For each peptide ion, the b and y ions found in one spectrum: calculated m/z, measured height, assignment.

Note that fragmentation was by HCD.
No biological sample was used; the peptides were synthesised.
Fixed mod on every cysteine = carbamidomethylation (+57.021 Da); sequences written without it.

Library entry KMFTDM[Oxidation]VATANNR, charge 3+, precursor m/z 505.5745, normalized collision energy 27
175.119	3	y1
260.143	2	b2
288.148	5	y5++
373.201	5	y7++
385.664	23	b6++
403.205	17	y3
407.211	2	b3
435.198	2	b7++
474.242	27	y4
575.290	100	y5
623.286	24	b5
646.327	51	y6
745.395	9	y7
770.321	52	b6
869.390	30	b7
940.427	6	b8

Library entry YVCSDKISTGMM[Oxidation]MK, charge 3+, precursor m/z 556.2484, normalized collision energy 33
147.113	31	y1
263.139	34	b2
278.153	20	y2
423.170	10	b3
425.189	17	y3
521.758	9	y9++
579.272	3	y10++
613.251	26	y5
622.788	16	y11++
695.296	3	b12++
702.803	100	y12++
714.298	24	y6
752.337	22	y13++
753.324	10	b6
801.330	77	y7
914.414	27	y8
1042.509	4	y9
1157.536	7	y10
1244.568	5	y11

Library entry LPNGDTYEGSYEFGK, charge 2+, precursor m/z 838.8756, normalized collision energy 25
147.113	3	y1
204.134	8	y2
211.144	6	b2
325.187	4	b3
351.203	14	y3
382.208	3	b4
480.245	5	y4
497.235	7	b5
598.283	3	b6
643.309	3	y5
648.275	1	y11++
730.341	1	y6
733.807	4	y13++
761.346	2	b7
782.334	100	y14++
787.362	16	y7
890.389	5	b8
916.405	10	y8
947.411	1	b9
1034.443	1	b10
1079.468	10	y9
1180.516	12	y10
1197.506	1	b11
1295.543	5	y11
1326.548	6	b12
1352.564	9	y12
1466.607	12	y13
1473.617	2	b13

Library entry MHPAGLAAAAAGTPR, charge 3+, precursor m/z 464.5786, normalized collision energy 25
175.119	11	y1
269.107	11	b2
272.172	13	y2
322.180	3	y7++
339.673	6	b7++
373.219	9	y3
375.192	43	b8++
410.710	61	b9++
430.241	100	y4
446.229	35	b10++
481.747	3	b11++
501.278	95	y5
562.315	3	y13++
572.315	62	y6
607.302	15	b6
643.352	23	y7
678.339	46	b7
749.376	68	b8
820.413	42	b9
891.451	13	b10

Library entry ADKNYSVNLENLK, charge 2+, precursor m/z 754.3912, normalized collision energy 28
147.113	19	y1
187.071	2	b2
260.197	13	y2
315.166	16	b3
340.156	1	b6++
374.240	29	y3
429.209	39	b4
503.282	25	y4
592.273	29	b5
616.366	16	y5
624.796	3	b11++
661.359	65	y11++
679.305	5	b6
681.338	3	b12++
718.873	15	y12++
730.409	43	y6
778.373	8	b7
829.478	27	y7
892.416	4	b8
916.510	100	y8
1005.500	6	b9
1079.573	82	y9
1134.543	5	b10
1193.616	82	y10
1248.585	10	b11
1321.711	2	y11
1361.670	5	b12